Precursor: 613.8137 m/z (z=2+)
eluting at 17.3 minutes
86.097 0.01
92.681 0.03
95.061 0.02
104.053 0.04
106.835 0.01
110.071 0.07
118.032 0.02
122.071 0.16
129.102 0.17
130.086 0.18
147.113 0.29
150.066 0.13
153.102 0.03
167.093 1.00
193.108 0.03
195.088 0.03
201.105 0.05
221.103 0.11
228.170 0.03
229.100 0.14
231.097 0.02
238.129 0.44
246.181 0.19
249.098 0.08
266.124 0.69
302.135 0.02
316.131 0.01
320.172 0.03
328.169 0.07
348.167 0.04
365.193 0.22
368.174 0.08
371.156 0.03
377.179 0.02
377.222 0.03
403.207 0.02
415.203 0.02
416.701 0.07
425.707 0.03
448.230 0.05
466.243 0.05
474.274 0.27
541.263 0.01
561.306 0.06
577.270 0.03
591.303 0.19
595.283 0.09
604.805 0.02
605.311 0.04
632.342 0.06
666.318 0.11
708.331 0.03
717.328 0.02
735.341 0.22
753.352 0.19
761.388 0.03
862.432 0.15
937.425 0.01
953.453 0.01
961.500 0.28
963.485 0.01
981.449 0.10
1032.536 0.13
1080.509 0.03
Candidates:
#1 H[Carbamidomethyl]AVTEASPMVK: tentative
#2 [Carbamidomethyl]-HAVTEASPMVK: speculative
The site of the modification is ambiguous.
Annotation (top candidate): 167.09 (a1), 266.12 (b2), 238.13 (a2), 147.11 (y1), 961.50 (y9), 474.27 (y4), 735.34 (b7-H2O), 365.19 (b3), 246.18 (y2), 753.35 (b7), 130.09 (y1-NH3), 129.10 (y1-H2O), 862.43 (y8), 229.10 (internal-PM), 1032.54 (y10), 666.32 (b6), 981.45 (b9), 595.28 (b5), 368.17 (b7-H2O(2+)), 110.07 (immonium H), 416.70 (b8-H2O(2+)), 328.17 (internal-PMV), 561.31 (y5), 632.34 (y6), 466.24 (b4), 448.23 (b4-H2O), 201.11 (internal-PM-CO), 104.05 (immonium M), 577.27 (b5-H2O), 377.22 (y3), 1080.51 (b10), 425.71 (b8(2+)), 761.39 (y7), 228.17 (y2-H2O), 302.14 (internal-TEA), 604.81 (precursor-H2O(2+)), 377.18 (b7(2+)), 415.20 (internal-SPMV), 231.10 (internal-TE), 316.13 (internal-SPM), 953.45 (a9)

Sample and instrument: Proteolysis was carried out with trypsin. Fragmentation mode: HCD.